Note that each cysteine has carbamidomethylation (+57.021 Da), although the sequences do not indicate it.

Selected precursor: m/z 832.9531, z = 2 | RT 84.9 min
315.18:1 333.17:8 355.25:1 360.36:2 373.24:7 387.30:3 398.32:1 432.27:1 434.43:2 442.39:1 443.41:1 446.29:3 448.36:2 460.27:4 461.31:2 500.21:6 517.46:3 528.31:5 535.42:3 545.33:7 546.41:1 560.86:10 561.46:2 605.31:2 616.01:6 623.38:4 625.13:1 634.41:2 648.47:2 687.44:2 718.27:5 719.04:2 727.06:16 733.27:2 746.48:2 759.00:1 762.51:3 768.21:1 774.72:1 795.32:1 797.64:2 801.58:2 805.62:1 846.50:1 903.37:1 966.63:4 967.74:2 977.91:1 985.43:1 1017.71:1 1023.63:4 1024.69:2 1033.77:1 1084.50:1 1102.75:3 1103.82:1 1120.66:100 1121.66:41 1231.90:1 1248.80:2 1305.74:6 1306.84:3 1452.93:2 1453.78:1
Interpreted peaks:
mz,ion
535.42,y5
762.51,y7 +NL
966.63,y9 +FG
1023.63,y10 +G
1120.66,y11 +P
560.86,y11 2+
1305.74,y13 +GQ
727.06,y14 2+ +F
545.33,b5
616.01,y12-H2O 2+
528.31,b5-NH3
546.41,b5 M+1
967.74,y9 M+1
1024.69,y10 M+1
1121.66,y11 M+1
1306.84,y13 M+1
Best match: LVFGQPGFGNLSSTIK
Conf.: very high, 99%
Mods: none | Formula: C77H121N19O22 | Mass error: -1.0 ppm | Cleavages seen: 7 of 15 | Protein match: DUF1410 domain-containing protein (mhp447, Q600K8) | Species: Mesomycoplasma hyopneumoniae

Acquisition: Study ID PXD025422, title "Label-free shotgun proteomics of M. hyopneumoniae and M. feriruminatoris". Organisms in this study: Mesomycoplasma hyopneumoniae 232 and Mycoplasma feriruminatoris. Sample conditions: strain: 232; material: cells; medium: Hayflick medium without glucose with 0.5% sodium pyruvate; time: 48 h growth. Cleaved with trypsin. Note that the data were acquired on LTQ Orbitrap Velos with CID fragmentation. MS2 resolution: low (0.5 m/z tolerance).